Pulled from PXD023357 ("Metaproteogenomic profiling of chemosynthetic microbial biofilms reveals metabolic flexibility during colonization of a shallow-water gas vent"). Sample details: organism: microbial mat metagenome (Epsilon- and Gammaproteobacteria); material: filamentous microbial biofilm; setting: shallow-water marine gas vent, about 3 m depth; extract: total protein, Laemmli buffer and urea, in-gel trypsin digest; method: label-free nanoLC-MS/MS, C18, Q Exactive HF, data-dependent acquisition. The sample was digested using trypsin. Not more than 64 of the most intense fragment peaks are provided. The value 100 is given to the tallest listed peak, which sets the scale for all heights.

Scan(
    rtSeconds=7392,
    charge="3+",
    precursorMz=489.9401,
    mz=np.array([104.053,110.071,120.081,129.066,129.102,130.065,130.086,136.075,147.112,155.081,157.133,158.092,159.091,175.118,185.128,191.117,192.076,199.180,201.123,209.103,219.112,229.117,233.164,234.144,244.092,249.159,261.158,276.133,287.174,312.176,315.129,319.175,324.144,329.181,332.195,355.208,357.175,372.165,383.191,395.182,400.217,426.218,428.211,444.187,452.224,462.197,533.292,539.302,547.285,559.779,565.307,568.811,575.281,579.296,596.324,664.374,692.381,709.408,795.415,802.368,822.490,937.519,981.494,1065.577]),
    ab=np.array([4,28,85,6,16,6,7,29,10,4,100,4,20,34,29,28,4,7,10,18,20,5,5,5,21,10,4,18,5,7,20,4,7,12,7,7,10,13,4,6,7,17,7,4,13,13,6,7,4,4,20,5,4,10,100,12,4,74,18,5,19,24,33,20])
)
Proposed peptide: AIFAGADIIGINHR
Confidence: 0.99
Monoisotopic mass: 1466.7994 Da | Precursor error: -0.6 ppm | Matched intensity: 69% | Bond coverage: 11 of 13 | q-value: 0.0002 | Neutral mass: 1466.798 Da
Ion assignments: 110.071 is Imm-H; 120.081 is Imm-F; 129.066 is int AG; 157.133 is a_2; 158.092 is y_1-NH3; 175.118 is y_1; 185.128 is b_2; 191.117 is int FA-CO; 201.123 is int DI-CO; 219.112 is int FA; 229.117 is int DI; 233.164 is int IF-CO; 244.092 is int GAD; 261.158 is int IF; 276.133 is int FAG; 312.176 is y_2; 315.129 is int AGAD; 332.195 is b_3; 355.208 is y_6^2; 357.175 is int GADI; 426.218 is y_3; 533.292 is y_10^2; 539.302 is y_4; 568.811 is y_11^2; 579.296 is y_5-NH3; 596.324 is y_5; 692.381 is y_6-NH3; 709.408 is y_6; 822.490 is y_7; 937.519 is y_8; 1065.577 is y_10